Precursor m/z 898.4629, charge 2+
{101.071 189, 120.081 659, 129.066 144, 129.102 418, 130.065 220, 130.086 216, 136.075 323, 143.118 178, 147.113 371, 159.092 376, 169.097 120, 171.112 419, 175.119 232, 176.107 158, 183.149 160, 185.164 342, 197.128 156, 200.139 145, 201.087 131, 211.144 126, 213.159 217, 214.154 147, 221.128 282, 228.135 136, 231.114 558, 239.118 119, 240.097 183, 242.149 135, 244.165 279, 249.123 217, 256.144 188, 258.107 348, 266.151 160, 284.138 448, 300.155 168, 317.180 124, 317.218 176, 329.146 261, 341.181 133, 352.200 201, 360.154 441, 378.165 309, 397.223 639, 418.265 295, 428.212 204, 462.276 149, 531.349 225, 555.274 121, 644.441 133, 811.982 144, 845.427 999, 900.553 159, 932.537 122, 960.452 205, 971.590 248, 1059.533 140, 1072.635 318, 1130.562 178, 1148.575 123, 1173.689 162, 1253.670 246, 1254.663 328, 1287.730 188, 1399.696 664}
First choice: FTEMNTTAQQLLTGIK [99%]
PTMs: none
Error: -4.1 ppm
Matched intensity: 34%
Cleavages seen: 12 of 15
Measured neutral mass: 1794.911 Da
Specificity: one end was not made by the enzyme
Fragment assignments: 120.081 immonium F, 231.114 b2-H2O, 360.154 b3-H2O, 129.102 y1-H2O, 147.113 y1, 1072.635 y10, 378.165 b3, 418.265 y4, 221.128 a2, 971.590 y9, 531.349 y5, 249.123 b2, 130.086 y1-NH3, 101.071 immonium Q, 1287.730 y12, 317.218 y3, 1173.689 y11, 900.553 y8, 644.441 y6

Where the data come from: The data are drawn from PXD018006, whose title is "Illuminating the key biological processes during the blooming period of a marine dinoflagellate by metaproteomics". Organism(s): Prorocentrum donghaiense. Conditions of this sample: material: cells (field phytoplankton); setting: coastal sea, dinoflagellate bloom area; extract: tryptic peptides, high-pH reversed-phase fraction. Enzyme: trypsin. Instrument = Q Exactive HF; fragmentation = HCD.